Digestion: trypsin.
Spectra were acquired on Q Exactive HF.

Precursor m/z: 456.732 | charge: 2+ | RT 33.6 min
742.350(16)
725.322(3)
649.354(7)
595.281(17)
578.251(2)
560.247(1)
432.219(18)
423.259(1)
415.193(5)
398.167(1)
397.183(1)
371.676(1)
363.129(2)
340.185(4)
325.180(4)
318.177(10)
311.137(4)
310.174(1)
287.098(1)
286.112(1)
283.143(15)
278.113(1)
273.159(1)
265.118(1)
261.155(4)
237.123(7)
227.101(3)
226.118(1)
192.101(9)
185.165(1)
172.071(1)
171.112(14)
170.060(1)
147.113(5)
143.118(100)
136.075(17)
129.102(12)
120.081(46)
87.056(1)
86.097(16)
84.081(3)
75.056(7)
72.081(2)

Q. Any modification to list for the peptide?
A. Modifications to report: none.

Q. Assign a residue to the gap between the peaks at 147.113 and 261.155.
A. Measured gap 114.042 versus residue mass 114.043: a match to asparagine (N).

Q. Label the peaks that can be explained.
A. 147.113 -> y1 | 261.155 -> y2 | 432.219 -> y4 | 742.350 -> y6 | 371.676 -> y6^2 | 171.112 -> b2 | 318.177 -> b3 | 595.281 -> b5 | 129.102 -> y1-H2O | 415.193 -> y4-NH3 | 725.322 -> y6-NH3 | 143.118 -> a2 | 172.071 -> int NG | 278.113 -> int YN | 283.143 -> int FY-CO | 286.112 -> int NGN | 311.137 -> int FY | 84.081 -> imm. K-NH3 | 86.097 -> imm. L/I | 87.056 -> imm. N | 120.081 -> imm. F | 136.075 -> imm. Y

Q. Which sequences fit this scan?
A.
* GIFYNGNK | 0.99

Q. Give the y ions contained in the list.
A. y1, y2, y4 and y6.